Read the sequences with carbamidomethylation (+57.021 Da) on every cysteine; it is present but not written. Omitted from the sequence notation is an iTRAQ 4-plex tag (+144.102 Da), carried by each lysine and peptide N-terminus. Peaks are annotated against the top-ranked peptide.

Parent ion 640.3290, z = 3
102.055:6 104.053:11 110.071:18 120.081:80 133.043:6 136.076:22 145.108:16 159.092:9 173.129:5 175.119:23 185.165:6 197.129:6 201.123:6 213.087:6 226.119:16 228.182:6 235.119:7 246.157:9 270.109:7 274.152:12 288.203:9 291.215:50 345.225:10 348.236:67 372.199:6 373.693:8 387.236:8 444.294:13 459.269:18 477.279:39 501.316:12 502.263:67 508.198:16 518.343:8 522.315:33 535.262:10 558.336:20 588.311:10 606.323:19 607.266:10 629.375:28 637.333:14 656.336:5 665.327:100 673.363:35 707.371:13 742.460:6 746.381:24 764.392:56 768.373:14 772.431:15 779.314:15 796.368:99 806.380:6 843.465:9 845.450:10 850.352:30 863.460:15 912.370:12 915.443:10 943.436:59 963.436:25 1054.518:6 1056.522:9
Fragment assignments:
291.215: y1
348.236: y2
477.279: y3
606.323: y4
707.371: y5
764.392: y6
863.460: y7
274.152: b1
387.236: b2
502.263: b3
665.327: b4
796.368: b5
943.436: b6
1056.522: b7
459.269: y3-H2O
588.311: y4-H2O
746.381: y6-H2O
373.693: y6-H2O^2
845.450: y7-H2O
246.157: a1
637.333: a4
768.373: a5
915.443: a6
102.055: immonium E
104.053: immonium M
120.081: immonium F
136.076: immonium Y
145.108: whole tag
Hits:
1. EIDYMFLVGTEEGK	99%
Precursor error: +0.7 ppm
Explained intensity: 65%

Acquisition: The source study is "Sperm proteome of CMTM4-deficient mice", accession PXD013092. Sample: Mus musculus. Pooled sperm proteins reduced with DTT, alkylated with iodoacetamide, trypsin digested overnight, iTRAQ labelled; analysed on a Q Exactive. Experimental condition: material: sperm; itraq mix: Cmtm4 knockout and wild type. Proteins were digested with trypsin. Instrument for these spectra: Q Exactive.